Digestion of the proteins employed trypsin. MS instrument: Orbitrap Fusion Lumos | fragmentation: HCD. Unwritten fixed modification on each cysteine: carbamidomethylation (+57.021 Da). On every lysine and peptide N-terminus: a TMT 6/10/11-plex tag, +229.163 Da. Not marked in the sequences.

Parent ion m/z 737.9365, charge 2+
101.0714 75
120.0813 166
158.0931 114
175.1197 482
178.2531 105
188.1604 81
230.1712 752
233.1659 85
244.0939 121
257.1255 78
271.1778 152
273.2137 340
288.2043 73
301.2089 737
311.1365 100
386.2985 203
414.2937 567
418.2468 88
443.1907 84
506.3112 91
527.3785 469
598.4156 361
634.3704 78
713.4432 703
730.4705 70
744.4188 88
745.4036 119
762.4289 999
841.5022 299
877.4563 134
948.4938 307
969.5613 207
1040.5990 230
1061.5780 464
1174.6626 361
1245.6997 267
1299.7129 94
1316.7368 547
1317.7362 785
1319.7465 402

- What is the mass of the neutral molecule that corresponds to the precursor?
  1473.858 Da, calculated as (m/z − 1.00728) × 2.

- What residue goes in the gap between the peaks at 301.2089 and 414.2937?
  A difference of 113.0848 is observed; it matches leucine or isoleucine (L/I), residue mass 113.0841.

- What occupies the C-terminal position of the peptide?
  R, arginine.

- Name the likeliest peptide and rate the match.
  AILADQQAFLR (prob. 0.99)

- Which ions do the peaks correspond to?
  101.0714: Imm-Q, 120.0813: Imm-F, 158.0931: y1-NH3, 175.1197: y1, 230.1712: whole tag, 244.0939: int(DQ), 257.1255: int(QQ), 271.1778: y2-NH3, 273.2137: a1, 288.2043: y2, 301.2089: b1, 386.2985: a2, 414.2937: b2, 418.2468: y3-NH3, 443.1907: int(ADQQ), 506.3112: y4, 527.3785: b3, 598.4156: b4, 634.3704: y5, 713.4432: b5, 745.4036: y6-NH3, 762.4289: y6, 841.5022: b6, 877.4563: y7, 948.4938: y8, 969.5613: b7, 1040.5990: b8, 1061.5780: y9, 1174.6626: y10

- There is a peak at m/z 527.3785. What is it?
  The signal at m/z 527.3785 corresponds to b3, namely the first 3 residues (AIL), charge 1+.

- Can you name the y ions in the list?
  y1, y2, y4, y5, y6, y7, y8, y9 and y10.